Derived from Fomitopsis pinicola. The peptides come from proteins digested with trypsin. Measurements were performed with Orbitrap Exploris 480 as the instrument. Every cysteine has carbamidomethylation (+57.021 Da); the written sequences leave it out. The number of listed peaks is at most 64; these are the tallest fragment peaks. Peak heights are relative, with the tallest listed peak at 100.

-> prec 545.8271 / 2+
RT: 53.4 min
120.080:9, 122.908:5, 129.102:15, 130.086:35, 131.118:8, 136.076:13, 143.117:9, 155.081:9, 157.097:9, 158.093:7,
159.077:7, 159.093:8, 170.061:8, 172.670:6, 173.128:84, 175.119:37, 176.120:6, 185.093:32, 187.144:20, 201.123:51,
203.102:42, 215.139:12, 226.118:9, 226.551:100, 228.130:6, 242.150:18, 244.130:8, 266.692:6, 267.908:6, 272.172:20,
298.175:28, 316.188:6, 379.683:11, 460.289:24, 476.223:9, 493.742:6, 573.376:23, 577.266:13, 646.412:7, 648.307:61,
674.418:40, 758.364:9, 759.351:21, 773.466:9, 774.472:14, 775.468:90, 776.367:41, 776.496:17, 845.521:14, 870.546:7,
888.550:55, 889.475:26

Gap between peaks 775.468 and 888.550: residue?
The two peaks differ by 113.082; this matches leucine or isoleucine (L/I), residue mass 113.084.

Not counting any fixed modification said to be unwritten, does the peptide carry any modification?
Modifications to report: none.

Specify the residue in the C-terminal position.
Arginine, i.e. R.

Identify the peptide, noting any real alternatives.
TTLTTLALTR (confident, 99%)

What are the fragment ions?
175.119 (y1+); 460.289 (y4+); 573.376 (y5+); 674.418 (y6+); 775.468 (y7+); 888.550 (y8+); 203.102 (b2+); 316.188 (b3+); 158.093 (y1-NH3+); 870.546 (y8-H2O+); 185.093 (b2-H2O+); 298.175 (b3-H2O+)

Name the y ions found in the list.
y1, y4, y5, y6, y7 and y8.

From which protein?
Structural maintenance of chromosomes protein (FOMPIDRAFT_1037945, S8DX93, Fomitopsis schrenkii), residues 280 to 289.

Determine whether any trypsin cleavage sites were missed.
No missed sites.

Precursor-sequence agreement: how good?
The error is +0.3 ppm relative to the theoretical m/z of 545.8270.